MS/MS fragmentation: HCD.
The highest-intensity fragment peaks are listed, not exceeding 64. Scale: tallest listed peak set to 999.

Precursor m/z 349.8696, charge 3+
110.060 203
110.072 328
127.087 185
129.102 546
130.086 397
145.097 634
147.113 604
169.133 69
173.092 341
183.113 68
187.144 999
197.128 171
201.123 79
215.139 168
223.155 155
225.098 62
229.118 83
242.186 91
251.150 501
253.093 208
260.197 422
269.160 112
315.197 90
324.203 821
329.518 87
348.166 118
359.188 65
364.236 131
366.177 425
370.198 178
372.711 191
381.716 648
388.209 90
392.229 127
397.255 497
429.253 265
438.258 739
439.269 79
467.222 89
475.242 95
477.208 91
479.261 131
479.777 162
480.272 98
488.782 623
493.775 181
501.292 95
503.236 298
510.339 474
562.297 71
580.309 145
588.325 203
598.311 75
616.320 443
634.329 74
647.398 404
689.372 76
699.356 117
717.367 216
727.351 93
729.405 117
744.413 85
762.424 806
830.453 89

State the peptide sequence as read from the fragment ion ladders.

The 3+ precursor ion, m/z 349.8696, has neutral mass 1046.587 Da.

y ladder, read from the C-terminal end, beginning with water plus a proton (19.018):
y1 147.113: +128.095 = K
y2 260.197: +113.084 = L/I
y3 397.255: +137.058 = H
y4 510.339: +113.084 = L/I
y5 647.398: +137.059 = H
y6 762.424: +115.026 = D
Mass difference, last y ion to MH+: 285.17 = an unassigned stretch

Together the steps give (285.17 Da)DHLHLK, with each open stretch written as its mass. I and L are not distinguished.

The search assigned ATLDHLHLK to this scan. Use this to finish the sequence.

ATL weighs 285.169, for the gap of 285.17.
Whole peptide: calculated 1046.587 Da, measured 1046.587.

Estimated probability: 0.99
Annotation: H immonium = 110.072 | y1-H2O = 129.102 | y1-NH3 = 130.086 | a2 = 145.097 | y1 = 147.113 | b2 = 173.092 | TL-CO internal = 187.144 | TL-H2O internal = 197.128 | LD-CO internal = 201.123 | TL internal = 215.139 | HL-CO internal = 223.155 | DH-CO internal = 225.098 | LD internal = 229.118 | y2-H2O = 242.186 | HL internal = 251.150 | DH internal = 253.093 | y2 = 260.197 | y5^2 = 324.203 | LHL internal = 364.236 | LDH internal = 366.177 | y6-H2O^2 = 372.711 | y6^2 = 381.716 | HLH internal = 388.209 | y3 = 397.255 | y7-H2O^2 = 429.253 | y7^2 = 438.258 | TLDH internal = 467.222 | LDHL internal = 479.261 | y8-H2O^2 = 479.777 | y8-NH3^2 = 480.272 | y8^2 = 488.782 | HLHL internal = 501.292 | DHLH internal = 503.236 | y4 = 510.339 | y5 = 647.398 | y6-H2O = 744.413 | y6 = 762.424